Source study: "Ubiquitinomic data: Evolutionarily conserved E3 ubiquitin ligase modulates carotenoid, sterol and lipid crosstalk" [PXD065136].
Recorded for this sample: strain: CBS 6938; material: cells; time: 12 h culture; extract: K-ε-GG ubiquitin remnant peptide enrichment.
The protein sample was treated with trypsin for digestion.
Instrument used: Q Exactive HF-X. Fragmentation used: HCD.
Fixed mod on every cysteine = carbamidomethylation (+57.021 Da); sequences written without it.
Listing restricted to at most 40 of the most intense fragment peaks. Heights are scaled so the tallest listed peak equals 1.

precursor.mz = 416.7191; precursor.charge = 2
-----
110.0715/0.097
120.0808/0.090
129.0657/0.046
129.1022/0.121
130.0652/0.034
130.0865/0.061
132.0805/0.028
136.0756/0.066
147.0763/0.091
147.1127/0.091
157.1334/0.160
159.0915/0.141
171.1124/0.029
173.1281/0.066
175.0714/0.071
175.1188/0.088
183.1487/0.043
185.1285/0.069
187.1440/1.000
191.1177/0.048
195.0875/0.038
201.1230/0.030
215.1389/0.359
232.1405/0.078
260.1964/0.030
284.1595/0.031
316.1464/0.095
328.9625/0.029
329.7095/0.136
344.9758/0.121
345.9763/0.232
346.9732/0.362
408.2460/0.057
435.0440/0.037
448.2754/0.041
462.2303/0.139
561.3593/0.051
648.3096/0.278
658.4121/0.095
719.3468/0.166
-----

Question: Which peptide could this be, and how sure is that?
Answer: IAWTEGR
Certainty: 0.98

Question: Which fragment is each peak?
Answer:
m/z 157.13: a2
m/z 159.09: Imm-W
m/z 175.12: y1
m/z 185.13: b2
m/z 232.14: y2
m/z 316.15: y5-NH3(2+)
m/z 462.23: y4
m/z 648.31: y5
m/z 719.35: y6